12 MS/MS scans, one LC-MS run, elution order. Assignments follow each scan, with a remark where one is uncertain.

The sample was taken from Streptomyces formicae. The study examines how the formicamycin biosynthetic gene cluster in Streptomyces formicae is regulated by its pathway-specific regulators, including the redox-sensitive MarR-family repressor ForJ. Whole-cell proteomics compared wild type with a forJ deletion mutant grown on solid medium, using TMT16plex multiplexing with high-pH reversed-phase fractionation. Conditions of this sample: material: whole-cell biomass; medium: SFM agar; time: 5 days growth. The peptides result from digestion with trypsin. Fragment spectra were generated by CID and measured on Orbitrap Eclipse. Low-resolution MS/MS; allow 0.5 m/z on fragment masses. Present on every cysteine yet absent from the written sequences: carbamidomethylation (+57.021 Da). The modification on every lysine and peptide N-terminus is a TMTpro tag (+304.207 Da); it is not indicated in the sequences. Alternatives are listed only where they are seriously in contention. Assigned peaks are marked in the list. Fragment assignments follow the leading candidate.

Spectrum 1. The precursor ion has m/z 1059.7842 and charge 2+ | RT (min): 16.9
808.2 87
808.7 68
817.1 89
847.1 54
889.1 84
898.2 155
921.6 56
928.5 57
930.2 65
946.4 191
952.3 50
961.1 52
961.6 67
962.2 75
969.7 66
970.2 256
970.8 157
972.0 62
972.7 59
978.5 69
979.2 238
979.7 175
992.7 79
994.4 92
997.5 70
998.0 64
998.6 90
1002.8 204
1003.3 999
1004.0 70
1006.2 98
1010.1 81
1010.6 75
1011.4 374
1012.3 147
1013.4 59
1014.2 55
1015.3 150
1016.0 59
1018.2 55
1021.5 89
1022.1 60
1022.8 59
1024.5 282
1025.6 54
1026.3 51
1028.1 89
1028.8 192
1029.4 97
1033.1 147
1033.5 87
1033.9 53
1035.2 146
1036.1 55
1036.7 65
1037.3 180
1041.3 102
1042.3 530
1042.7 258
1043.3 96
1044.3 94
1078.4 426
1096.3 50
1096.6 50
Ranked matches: not identified

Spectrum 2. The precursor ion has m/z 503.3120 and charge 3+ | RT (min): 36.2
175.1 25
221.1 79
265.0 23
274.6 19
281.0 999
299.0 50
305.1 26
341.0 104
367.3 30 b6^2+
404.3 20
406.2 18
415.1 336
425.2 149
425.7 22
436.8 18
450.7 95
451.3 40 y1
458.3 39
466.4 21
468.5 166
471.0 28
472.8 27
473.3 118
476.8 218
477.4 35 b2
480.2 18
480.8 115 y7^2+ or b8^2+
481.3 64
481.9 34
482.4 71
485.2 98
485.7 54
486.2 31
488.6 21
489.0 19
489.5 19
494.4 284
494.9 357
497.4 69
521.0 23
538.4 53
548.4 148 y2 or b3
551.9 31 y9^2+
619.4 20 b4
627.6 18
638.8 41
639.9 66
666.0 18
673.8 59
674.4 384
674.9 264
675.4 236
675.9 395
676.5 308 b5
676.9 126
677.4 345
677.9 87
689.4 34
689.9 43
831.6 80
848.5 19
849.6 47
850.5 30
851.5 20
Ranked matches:
1. TAAAGGARPK [85%]

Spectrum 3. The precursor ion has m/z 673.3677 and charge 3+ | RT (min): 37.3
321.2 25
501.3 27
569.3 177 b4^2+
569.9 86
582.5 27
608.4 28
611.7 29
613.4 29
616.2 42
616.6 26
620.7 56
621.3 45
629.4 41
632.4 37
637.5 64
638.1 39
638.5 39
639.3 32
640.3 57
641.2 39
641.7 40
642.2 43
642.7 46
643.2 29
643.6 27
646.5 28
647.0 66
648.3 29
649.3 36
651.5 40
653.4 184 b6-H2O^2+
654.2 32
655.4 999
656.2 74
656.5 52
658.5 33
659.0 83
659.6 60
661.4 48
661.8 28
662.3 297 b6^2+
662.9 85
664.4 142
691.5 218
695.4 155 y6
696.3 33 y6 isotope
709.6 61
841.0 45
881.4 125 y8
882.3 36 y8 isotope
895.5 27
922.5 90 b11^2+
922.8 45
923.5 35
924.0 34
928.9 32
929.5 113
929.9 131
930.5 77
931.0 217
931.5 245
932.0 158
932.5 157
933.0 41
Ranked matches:
1. KREDADTAANYR [50%]

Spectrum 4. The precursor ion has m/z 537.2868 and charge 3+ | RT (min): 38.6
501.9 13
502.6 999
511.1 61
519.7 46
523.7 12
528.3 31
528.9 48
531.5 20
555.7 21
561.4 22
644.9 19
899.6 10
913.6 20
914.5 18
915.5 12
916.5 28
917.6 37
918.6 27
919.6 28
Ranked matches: no peptide assigned

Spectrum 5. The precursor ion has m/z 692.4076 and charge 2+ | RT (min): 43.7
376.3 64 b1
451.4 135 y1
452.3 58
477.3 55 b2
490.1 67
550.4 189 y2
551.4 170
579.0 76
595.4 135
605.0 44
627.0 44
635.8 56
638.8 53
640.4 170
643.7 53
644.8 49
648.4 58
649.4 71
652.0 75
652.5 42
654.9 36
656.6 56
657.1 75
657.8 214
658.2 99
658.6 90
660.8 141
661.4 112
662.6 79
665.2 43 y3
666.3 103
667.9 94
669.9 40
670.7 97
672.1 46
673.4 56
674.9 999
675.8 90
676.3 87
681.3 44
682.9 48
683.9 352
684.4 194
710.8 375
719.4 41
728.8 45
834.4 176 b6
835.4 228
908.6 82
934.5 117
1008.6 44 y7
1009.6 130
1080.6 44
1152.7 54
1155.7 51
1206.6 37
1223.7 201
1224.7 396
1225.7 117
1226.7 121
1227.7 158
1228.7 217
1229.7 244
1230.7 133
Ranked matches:
1. ATGNADVK [80%]

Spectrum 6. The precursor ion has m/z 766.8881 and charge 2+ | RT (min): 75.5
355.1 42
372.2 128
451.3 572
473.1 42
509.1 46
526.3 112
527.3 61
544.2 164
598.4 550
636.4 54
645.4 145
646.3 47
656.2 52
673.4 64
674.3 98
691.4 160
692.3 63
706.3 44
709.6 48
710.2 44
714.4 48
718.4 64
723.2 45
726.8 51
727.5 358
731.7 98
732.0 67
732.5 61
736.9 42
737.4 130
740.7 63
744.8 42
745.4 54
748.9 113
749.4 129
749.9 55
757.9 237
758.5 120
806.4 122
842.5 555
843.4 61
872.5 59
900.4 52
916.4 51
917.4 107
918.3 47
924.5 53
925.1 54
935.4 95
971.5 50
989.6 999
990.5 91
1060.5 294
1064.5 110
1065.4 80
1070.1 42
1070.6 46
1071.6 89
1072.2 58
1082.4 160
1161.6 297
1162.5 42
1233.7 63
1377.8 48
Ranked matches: unidentified

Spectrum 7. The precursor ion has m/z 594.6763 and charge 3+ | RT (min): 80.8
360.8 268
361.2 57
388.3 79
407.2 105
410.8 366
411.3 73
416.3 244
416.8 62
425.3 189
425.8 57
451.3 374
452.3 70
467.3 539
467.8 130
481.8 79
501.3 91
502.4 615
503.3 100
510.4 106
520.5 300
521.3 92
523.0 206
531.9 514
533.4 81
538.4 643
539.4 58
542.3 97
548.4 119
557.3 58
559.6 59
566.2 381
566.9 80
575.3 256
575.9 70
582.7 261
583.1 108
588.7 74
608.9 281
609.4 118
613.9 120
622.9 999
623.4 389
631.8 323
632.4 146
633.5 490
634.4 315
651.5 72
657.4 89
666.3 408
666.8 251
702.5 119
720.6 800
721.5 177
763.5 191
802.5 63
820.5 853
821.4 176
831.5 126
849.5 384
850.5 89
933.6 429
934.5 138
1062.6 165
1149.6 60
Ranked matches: unidentified

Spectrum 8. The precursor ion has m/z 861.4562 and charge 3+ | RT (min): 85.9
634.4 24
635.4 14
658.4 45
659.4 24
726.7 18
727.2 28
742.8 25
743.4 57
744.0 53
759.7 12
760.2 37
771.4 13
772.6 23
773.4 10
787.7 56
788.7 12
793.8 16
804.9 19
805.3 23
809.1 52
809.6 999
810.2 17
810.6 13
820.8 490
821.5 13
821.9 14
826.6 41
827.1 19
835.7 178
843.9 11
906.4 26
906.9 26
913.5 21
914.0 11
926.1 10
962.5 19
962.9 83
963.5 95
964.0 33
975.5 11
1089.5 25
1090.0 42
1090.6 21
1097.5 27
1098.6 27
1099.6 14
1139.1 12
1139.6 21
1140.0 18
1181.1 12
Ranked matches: unassigned

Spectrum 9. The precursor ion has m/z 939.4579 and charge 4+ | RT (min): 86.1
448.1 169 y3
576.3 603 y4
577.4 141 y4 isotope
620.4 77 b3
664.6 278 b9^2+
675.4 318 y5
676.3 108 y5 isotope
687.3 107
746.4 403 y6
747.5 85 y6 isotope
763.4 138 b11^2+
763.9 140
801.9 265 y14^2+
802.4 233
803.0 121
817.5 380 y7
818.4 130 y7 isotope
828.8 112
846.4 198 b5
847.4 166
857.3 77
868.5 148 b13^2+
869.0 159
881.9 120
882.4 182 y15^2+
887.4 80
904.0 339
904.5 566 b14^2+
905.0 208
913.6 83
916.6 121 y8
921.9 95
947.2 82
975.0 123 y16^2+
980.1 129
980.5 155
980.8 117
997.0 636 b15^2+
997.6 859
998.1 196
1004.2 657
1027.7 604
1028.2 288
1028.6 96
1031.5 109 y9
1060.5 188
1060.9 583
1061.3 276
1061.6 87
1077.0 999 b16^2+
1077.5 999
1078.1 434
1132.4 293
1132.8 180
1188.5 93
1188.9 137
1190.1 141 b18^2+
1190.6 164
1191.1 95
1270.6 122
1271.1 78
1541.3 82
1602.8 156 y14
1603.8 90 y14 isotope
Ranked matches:
1. TDVPEPDLRPTPLAWCPECGQDVAAVQSWR [99%]

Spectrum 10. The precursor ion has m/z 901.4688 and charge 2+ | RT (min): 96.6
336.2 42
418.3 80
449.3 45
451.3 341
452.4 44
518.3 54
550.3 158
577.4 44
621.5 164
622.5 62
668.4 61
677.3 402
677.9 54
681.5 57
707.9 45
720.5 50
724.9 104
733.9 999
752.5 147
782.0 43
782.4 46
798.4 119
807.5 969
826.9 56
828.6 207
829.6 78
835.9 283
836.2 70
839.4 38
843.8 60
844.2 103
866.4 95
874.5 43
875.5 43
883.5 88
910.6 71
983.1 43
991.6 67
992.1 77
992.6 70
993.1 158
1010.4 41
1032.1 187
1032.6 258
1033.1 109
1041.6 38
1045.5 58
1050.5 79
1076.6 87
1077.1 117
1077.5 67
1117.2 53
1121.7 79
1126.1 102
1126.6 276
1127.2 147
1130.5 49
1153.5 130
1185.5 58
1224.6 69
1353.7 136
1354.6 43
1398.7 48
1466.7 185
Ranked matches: no reliable match

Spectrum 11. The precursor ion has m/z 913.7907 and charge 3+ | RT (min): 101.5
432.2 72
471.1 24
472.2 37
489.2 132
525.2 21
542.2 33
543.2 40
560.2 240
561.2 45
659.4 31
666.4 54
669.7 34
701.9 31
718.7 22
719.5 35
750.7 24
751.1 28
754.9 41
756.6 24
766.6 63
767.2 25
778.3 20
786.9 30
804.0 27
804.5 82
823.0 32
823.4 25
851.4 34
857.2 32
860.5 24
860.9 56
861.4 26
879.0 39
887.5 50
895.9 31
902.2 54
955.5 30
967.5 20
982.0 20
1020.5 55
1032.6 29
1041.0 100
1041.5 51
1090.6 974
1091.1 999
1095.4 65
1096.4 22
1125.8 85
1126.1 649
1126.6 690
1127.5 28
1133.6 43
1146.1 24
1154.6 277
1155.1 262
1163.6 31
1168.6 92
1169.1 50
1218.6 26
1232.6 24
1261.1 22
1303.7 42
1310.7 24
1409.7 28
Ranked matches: no confident match

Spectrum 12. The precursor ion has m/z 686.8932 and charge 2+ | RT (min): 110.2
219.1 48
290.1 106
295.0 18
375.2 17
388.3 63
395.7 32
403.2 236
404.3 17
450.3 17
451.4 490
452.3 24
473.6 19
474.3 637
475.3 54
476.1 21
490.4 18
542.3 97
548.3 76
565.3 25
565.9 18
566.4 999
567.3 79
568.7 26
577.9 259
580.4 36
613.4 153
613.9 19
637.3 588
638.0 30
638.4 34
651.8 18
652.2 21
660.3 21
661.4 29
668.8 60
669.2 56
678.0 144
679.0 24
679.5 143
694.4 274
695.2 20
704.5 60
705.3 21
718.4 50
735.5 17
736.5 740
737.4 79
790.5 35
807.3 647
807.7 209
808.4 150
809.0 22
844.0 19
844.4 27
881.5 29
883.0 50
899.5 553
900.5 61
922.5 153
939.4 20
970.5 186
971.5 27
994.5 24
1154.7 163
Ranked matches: no reliable match